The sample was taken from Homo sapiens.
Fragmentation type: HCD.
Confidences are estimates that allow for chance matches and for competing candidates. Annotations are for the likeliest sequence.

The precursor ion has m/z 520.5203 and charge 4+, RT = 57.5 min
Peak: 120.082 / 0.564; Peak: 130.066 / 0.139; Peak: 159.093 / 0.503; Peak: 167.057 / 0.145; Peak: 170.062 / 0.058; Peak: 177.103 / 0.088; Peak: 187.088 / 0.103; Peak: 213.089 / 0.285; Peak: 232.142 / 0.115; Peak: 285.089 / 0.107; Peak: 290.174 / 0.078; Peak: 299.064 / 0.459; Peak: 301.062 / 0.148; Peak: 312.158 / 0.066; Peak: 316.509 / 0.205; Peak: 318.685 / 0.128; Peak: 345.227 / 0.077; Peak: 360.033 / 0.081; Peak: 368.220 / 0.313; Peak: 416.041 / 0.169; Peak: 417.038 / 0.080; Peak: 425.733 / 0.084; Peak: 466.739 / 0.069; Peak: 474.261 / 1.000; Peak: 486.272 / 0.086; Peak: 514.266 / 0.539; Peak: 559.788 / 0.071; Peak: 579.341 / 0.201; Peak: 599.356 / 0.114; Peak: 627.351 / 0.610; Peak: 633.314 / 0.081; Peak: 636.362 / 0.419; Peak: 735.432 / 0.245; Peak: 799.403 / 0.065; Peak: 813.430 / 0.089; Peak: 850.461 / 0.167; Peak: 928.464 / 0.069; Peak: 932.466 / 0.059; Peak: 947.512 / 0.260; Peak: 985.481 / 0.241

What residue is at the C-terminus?
R, arginine.

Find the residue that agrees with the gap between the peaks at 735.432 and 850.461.
Observed difference: 115.029. Matching residue: aspartate (D). Residue mass: 115.027.

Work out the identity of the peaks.
120.08 = imm F, 159.09 = imm W, 213.09 = internal PD, 232.14 = y2, 290.17 = y5^2, 312.16 = internal PDV, 316.51 = y9^3, 318.69 = y6^2, 345.23 = y3, 368.22 = y7^2, 425.73 = y8^2, 474.26 = y9^2, 486.27 = a4, 514.27 = b4, 579.34 = y5, 599.36 = a5, 627.35 = b5, 636.36 = y6, 735.43 = y7, 813.43 = b6, 850.46 = y8, 928.46 = b7, 947.51 = y9, 985.48 = b8

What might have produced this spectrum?
DRLEIWDGFPDVGPHIGR (prob. 99%)

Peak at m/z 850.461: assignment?
m/z 850.461 corresponds to y8, i.e. the last 8 residues (DVGPHIGR), charge 1+.

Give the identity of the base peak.
Ion: y9^2. m/z: 474.261. Corresponds to the last 9 residues (PDVGPHIGR), charge 2+.

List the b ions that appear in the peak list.
b4, b5, b6, b7 and b8.

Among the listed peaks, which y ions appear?
y2, y3, y5, y6, y7, y8 and y9.